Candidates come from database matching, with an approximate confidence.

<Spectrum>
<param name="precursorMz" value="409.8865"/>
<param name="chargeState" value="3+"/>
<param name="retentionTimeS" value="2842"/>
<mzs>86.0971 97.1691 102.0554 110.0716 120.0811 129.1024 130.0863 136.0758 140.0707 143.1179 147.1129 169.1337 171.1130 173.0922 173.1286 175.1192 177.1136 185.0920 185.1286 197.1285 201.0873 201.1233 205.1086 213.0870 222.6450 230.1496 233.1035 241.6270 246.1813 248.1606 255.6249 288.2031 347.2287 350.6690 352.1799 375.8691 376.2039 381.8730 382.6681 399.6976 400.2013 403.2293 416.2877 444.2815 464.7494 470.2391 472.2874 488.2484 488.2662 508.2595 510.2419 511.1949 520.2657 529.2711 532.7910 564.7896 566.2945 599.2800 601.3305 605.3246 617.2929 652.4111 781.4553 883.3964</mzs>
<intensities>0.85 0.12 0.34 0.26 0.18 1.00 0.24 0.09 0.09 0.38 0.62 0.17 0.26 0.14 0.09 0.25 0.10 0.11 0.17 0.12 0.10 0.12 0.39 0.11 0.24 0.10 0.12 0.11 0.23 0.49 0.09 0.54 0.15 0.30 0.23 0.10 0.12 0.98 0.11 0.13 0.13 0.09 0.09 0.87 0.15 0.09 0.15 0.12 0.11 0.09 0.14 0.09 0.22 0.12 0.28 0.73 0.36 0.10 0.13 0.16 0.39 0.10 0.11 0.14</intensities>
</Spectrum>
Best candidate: VAEM[+15.9949]EHVAVVK [0.99]
Formula: C53H90N14O17S
Precursor mass error: +3.9 ppm
Bonds covered: 9 of 10
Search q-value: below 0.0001
Species: Drosophila melanogaster
Measured neutral mass: 1226.638 Da
Annotation:
102.0554	imm(E)
110.0716	imm(H)
129.1024	y1-H2O+
130.0863	y1-NH3+
143.1179	a2+
147.1129	y1+
171.1130	b2+
173.1286	y3++
246.1813	y2+
416.2877	y4+
464.7494	y8++
520.2657	y9-H2O++
529.2711	y9++
532.7910	y10-CH4SO++
564.7896	y10++
652.4111	y6+
781.4553	y7+
883.3964	b8+

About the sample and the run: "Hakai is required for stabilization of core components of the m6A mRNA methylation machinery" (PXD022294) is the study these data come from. The sample material stems from Drosophila melanogaster. Sample details: strain: S2R+; material: cells; genotype: control knockdown (lacZ dsRNA). The digesting enzyme was trypsin. Recorded with HCD fragmentation (instrument: Q Exactive Plus).